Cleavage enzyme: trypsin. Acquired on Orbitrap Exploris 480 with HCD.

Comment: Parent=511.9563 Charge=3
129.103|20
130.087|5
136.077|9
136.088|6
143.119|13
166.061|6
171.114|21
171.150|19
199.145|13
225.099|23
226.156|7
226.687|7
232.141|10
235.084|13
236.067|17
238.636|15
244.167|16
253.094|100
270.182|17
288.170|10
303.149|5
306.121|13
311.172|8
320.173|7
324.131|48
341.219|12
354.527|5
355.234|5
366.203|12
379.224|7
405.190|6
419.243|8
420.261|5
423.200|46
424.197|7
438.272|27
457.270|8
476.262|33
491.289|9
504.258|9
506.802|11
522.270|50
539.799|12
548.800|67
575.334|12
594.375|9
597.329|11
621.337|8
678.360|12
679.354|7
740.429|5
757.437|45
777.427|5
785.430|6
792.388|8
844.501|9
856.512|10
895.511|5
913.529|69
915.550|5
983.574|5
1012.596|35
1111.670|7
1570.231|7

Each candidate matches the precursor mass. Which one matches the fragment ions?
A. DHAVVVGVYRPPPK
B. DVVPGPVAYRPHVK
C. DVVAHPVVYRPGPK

DHAVVVGVYRPPPK, option A. The matched b and y ions number 23 for A, 0 for B and 6 for C.

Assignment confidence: 0.99
Peaks accounted for: y2 = 244.167, y3 = 341.219, y3++ = 171.114, y4 = 438.272, y5 = 594.375, y6 = 757.437, y6++ = 379.224, y7 = 856.512, y8 = 913.529, y8++ = 457.270, y9 = 1012.596, y9++ = 506.802, y10 = 1111.670, b2 = 253.094, b3 = 324.131, b4 = 423.200, b5 = 522.270, b6 = 621.337, b6++ = 311.172, b7 = 678.360, b8 = 777.427, b10++ = 548.800, b11++ = 597.329, y1-H2O = 129.103, y1-NH3 = 130.087, y2-H2O = 226.156, y4-H2O = 420.261, b2-H2O = 235.084, b3-H2O = 306.121, b4-H2O = 405.190, b5-H2O = 504.258, b10-H2O++ = 539.799, a2 = 225.099, VV-CO internal = 171.150, VV internal = 199.145, AVV internal = 270.182, YR internal = 320.173, VVVG internal = 355.234, VYR internal = 419.243, GVYR internal = 476.262, immonium Y = 136.077